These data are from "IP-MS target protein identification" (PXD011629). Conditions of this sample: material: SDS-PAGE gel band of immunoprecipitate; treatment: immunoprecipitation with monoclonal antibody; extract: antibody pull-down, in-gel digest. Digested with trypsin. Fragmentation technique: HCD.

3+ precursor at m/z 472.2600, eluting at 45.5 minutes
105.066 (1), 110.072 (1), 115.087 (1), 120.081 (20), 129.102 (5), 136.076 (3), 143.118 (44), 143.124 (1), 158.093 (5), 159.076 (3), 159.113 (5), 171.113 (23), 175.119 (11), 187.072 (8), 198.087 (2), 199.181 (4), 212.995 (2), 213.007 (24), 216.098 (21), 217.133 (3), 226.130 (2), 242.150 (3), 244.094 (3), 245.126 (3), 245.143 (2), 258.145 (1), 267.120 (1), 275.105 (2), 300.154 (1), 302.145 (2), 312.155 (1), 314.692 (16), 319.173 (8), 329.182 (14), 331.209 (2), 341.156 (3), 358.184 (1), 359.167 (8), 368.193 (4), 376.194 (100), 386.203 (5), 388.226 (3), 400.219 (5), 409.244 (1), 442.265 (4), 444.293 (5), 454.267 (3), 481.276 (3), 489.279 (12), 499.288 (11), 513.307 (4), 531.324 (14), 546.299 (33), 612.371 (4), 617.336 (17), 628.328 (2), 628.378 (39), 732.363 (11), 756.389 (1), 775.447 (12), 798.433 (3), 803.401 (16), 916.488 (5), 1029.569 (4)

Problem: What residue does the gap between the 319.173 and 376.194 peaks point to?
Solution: Spacing 57.021 -> glycine (G), residue mass 57.021.

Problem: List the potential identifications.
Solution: AVSQLIADAGIGGSR
Probability: 0.99
Other candidates: none found

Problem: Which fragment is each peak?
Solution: 143.118: a2, 158.093: y1-NH3, 159.076: int AD-CO, 171.113: b2, 175.119: y1, 187.072: int AD, 198.087: int SQ-H2O, 216.098: int SQ, 242.150: int QL, 244.094: int DAG, 245.126: y2-NH3, 245.143: y5++, 258.145: b3, 300.154: int IAD, 302.145: y3-NH3, 319.173: y3, 329.182: int SQL, 358.184: y4-H2O, 359.167: y4-NH3, 368.193: b4-H2O, 376.194: y4, 386.203: b4, 442.265: int SQLI, 481.276: b5-H2O, 489.279: y5, 499.288: b5, 546.299: y6, 612.371: b6, 617.336: y7, 732.363: y8, 798.433: b8, 803.401: y9, 916.488: y10, 1029.569: y11

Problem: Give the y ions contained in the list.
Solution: y1, y3, y4, y5, y6, y7, y8, y9, y10 and y11.

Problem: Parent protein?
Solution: Dedicator of cytokinesis protein 10 (DOCK10, Q96BY6, Homo sapiens), residues 1613 to 1627; number of other genes with the same peptide: 1.

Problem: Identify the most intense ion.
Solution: The peak at m/z 376.194 belongs to y4, i.e. the last 4 residues (GGSR), charge 1+.